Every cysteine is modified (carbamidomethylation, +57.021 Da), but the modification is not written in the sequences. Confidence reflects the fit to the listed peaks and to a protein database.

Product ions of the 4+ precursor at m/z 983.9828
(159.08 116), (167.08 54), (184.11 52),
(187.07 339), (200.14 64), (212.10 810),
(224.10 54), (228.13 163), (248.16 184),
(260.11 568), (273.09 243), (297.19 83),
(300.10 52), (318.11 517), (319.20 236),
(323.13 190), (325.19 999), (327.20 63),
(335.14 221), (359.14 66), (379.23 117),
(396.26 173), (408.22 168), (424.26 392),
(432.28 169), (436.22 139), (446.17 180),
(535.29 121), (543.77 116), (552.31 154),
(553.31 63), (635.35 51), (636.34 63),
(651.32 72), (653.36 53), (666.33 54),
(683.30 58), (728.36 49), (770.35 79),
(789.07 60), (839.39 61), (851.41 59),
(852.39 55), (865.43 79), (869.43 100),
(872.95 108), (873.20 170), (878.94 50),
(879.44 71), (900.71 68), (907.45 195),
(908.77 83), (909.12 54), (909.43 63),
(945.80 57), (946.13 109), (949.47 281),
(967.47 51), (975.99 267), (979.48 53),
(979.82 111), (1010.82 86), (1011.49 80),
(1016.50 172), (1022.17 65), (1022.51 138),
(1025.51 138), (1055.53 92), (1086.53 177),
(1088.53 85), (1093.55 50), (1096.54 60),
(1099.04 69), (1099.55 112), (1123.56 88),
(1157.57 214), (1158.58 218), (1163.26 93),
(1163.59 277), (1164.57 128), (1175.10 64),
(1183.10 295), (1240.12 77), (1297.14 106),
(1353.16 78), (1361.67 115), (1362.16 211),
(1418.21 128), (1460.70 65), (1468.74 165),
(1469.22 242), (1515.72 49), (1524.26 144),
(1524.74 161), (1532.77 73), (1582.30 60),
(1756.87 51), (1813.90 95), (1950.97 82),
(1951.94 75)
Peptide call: DAMQPNLVQTLENNPAFVHGGPFANIAHGCNSVIATK (0.99)
PTMs: only the fixed ones | Chemical formula: C171H266N50O53S2 | Precursor error: -2.0 ppm | Bonds covered: 23 of 36 | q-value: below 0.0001 | Protein's organism: Ruegeria pomeroyi | Order taken from the database: D1-A2, P5-L7, P15-A16, G21-F23, A24-I26, G29-V33, T36-K37
Fragment annotation: 248.16 is y2+ | 319.20 is y3+ | 432.28 is y4+ | 949.47 is y9+ | 1086.53 is y10+ | 543.77 is y10++ | 1157.57 is y11+ | 728.36 is y14++ | 1756.87 is y17+ | 878.94 is y17++ | 1813.90 is y18+ | 907.45 is y18++ | 1950.97 is y19+ | 975.99 is y19++ | 1025.51 is y20++ | 1099.04 is y21++ | 1183.10 is y23++ | 789.07 is y23+++ | 1240.12 is y24++ | 1297.14 is y25++ | 1361.67 is y26++ | 1418.21 is y27++ | 945.80 is y27+++ | 1468.74 is y28++ | 979.48 is y28+++ | 1532.77 is y29++ | 1022.17 is y29+++ | 1582.30 is y30++ | 1163.26 is y33+++ | 187.07 is b2+ | 318.11 is b3+ | 446.17 is b4+ | 770.35 is b7+ | 869.43 is b8+ | 967.47 is y19-NH3++ | 1016.50 is y20-H2O++ | 1353.16 is y26-NH3++ | 1524.26 is y29-NH3++ | 300.10 is b3-H2O+ | 851.41 is b8-H2O+ | 852.39 is b8-NH3+ | 159.08 is a2+ | 212.10 is int GGP | 325.19 is int PNL | 327.20 is int NLV | 424.26 is int PNLV | 552.31 is int PNLVQ | 653.36 is int PNLVQT | 879.44 is y17++ M+1 | 946.13 is y27+++ M+1 | 979.82 is y28+++ M+1 | 1022.51 is y29+++ M+1 | 1099.55 is y21++ M+1 | 1158.58 is y11+ M+1 | 1163.59 is y33+++ M+1 | 1362.16 is y26++ M+1

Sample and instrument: Organisms in this study: Alteromonas macleodii and Ruegeria pomeroyi DSS-3. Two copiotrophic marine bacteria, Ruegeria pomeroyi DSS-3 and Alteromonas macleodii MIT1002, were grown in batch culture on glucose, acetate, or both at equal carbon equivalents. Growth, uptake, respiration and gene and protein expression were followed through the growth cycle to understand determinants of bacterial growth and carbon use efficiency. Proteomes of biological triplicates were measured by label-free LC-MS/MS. Experimental condition: strain: DSS-3; material: cells; medium: acetate. Cleavage enzyme: trypsin. Acquired on Orbitrap Fusion.